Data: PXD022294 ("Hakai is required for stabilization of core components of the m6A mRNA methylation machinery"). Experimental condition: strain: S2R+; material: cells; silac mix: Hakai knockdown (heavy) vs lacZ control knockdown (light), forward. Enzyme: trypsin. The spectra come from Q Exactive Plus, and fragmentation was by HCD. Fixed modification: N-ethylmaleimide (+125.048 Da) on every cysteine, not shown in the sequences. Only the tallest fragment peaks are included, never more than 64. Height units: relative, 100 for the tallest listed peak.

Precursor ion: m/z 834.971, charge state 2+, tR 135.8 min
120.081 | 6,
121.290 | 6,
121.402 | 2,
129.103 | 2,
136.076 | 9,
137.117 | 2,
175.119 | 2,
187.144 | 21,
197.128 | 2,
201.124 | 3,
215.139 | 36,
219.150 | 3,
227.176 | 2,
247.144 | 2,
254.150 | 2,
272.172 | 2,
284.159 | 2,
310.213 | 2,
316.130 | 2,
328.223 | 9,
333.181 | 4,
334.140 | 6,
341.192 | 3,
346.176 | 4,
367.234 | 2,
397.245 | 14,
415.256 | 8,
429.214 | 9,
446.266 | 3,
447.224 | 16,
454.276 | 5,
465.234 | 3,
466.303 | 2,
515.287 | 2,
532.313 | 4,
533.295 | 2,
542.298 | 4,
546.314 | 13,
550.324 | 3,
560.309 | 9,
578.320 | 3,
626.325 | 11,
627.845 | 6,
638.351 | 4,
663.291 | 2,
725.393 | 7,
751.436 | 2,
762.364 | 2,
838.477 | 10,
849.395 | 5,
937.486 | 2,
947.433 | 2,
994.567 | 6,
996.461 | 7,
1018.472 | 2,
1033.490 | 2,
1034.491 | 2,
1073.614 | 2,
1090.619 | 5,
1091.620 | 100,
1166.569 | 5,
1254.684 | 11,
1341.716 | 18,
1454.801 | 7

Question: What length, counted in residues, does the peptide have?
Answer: Its length is 16 residues.

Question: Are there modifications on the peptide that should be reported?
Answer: Yes, it bears a heavy SILAC label on K16.

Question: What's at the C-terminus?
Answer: Lysine, written K.

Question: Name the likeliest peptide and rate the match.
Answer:
  TLLSYPGVLVGDIGEK(+8), 0.99

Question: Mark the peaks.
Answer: Imm-Y (136.076), y1-H2O (137.117), a2 (187.144), b2-H2O (197.128), internal-LS (201.124), b2 (215.139), internal-LL (227.176), internal-PGV (254.150), b3-H2O (310.213), b3 (328.223), y3 (341.192), internal-PGVL (367.234), b4-H2O (397.245), b4 (415.256), y4 (454.276), internal-PGVLV (466.303), y11²⁺ (546.314), a5 (550.324), b5-H2O (560.309), b5 (578.320), y6 (626.325), y12²⁺ (627.845), y7 (725.393), y8 (838.477), y10 (994.567), y11-H2O (1073.614), y11 (1091.620), y12 (1254.684), y13 (1341.716), y14 (1454.801)

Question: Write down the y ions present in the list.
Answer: y3, y4, y6, y7, y8, y10, y11, y12, y13 and y14.